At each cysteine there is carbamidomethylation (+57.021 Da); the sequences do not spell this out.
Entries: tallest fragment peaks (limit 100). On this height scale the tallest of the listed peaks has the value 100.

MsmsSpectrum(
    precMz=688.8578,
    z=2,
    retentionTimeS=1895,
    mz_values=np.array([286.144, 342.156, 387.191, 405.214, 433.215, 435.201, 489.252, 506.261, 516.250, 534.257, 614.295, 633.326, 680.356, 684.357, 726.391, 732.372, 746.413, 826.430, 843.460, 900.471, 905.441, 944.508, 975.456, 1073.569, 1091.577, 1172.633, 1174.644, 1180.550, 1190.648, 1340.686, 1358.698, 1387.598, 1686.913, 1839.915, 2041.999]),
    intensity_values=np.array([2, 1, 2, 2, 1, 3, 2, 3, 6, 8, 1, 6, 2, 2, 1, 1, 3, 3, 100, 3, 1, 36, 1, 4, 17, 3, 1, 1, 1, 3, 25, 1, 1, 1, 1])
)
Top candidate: ADVFTPIEETVR (99%)
Modified residues: none; Calculated monoisotopic mass: 1375.6983 Da; Mass error: +2.0 ppm; Backbone bonds with an ion: 6 of 11; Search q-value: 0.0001; Neutral mass: 1375.701 Da; Order not fixed by the main ion series: A1-D2, E8-R12
What each peak is: b3 286.14 | a4 405.21 | b4 433.22 | a5 506.26 | b5-H2O 516.25 | b5 534.26 | y5 633.33 | precursor-NH3++ 680.36 | b7-H2O 726.39 | y6 746.41 | y7-NH3 826.43 | y7 843.46 | y8 944.51 | y9-H2O 1073.57 | y9 1091.58 | y10-H2O 1172.63 | y10 1190.65

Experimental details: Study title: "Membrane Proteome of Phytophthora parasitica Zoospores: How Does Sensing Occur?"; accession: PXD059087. Material from Phytophthora nicotianae was analysed. The sample was digested using trypsin. The measurements were made on timsTOF Pro.